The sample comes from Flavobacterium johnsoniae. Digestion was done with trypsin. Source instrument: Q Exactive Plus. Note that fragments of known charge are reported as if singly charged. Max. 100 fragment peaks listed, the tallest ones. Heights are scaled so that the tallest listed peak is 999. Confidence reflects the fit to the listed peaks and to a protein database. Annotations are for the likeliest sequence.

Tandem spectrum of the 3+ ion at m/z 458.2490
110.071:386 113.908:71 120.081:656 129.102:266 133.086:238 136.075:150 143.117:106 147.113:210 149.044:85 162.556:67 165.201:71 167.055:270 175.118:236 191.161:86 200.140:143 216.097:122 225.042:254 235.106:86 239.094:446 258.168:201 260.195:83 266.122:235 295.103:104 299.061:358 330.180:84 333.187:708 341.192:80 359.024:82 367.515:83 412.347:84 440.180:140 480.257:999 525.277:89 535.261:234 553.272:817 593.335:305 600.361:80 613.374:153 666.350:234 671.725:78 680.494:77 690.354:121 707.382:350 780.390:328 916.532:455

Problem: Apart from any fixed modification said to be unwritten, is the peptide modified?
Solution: No modifications to list.

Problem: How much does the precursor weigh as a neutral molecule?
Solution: Neutral mass: 1371.725 Da; formula: (m/z − 1.00728) × 3.

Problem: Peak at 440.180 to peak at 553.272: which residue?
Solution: The separation is 113.092, consistent with leucine or isoleucine (L/I) at residue mass 113.084.

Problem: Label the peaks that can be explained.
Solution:
175.118 → y1 +R
333.187 → y3 +GT
480.257 → y4 +F
593.335 → y5 +L
707.382 → y6 +N
266.122 → b2 +HQ
440.180 → b4 +SS
553.272 → b5 +L
666.350 → b6 +I
780.390 → b7 +N
690.354 → y6-NH3
916.532 → y8-NH3
535.261 → b5-H2O
525.277 → a5
216.097 → int QS
110.071 → immonium H
120.081 → immonium F

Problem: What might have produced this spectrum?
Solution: HQSSLINLFGTR
P(correct): 0.99